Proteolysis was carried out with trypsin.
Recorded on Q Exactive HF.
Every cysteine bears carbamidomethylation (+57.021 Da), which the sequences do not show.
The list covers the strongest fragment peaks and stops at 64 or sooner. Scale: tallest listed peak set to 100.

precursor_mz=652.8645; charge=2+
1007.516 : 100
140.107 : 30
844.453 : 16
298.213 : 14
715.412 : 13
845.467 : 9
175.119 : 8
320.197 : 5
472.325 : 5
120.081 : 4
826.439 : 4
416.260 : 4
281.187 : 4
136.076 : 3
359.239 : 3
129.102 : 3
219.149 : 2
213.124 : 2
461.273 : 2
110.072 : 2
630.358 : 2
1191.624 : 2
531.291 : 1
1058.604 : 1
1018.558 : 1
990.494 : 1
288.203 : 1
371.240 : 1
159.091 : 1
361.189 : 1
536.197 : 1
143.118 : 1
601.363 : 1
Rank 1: LK[+56.0262]YENELALR
Assignment confidence: 90%
Precursor error: +0.6 ppm; Intensity explained: 71%; Backbone bonds with an ion: 9 of 9; Order not fixed by the main ion series: none
Fragment assignments: {"175.119": "y1", "288.203": "y2", "359.239": "y3", "472.325": "y4", "601.363": "y5", "715.412": "y6", "844.453": "y7", "1007.516": "y8", "1191.624": "y9", "298.213": "b2", "461.273": "b3", "826.439": "y7-H2O", "990.494": "y8-NH3", "281.187": "b2-NH3", "536.197": "int YENE", "136.076": "Y immonium"}